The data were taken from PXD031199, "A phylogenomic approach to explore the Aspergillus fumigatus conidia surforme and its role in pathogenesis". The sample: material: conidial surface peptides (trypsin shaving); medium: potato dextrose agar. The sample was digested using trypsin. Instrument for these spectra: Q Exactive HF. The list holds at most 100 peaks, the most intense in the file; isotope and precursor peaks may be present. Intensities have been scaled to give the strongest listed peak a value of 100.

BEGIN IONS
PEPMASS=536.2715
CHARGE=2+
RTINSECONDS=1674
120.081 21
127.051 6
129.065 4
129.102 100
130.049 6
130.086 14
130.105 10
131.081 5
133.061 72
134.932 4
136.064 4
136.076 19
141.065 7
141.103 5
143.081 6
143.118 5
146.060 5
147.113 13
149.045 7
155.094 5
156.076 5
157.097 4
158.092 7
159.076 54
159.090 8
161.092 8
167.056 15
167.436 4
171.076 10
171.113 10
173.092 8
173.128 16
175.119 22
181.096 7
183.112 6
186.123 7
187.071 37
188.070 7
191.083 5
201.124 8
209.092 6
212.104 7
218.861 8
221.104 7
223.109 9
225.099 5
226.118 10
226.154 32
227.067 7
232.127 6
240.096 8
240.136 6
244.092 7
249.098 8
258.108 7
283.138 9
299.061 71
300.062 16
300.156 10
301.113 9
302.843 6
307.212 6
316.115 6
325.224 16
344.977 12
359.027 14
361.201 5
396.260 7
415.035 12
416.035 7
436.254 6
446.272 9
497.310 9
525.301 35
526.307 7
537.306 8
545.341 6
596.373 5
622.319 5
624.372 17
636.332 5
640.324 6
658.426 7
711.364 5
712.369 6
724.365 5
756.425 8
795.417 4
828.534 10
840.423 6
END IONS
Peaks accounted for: 133.061 (y1), 159.076 (a2), 187.071 (b2), 756.425 (y7), 640.324 (b6), 316.115 (b3), 840.423 (b8), 232.127 (y2), 711.364 (b7), 622.319 (b6-H2O)
Peptide matches: {"DAEPKVAEVN": 0.98}
Chemical formula: C45H74N12O18 | Error: +3.8 ppm | Bond coverage: 6 of 9 | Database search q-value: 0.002 | Protein: Hydrophobic surface binding protein A-domain-containing protein (ALT_0314, A0AAN6BRX2) | Protein positions: 154-163 | Observed mass: 1070.528 Da | Order taken from the database: D1-A2, P4-V6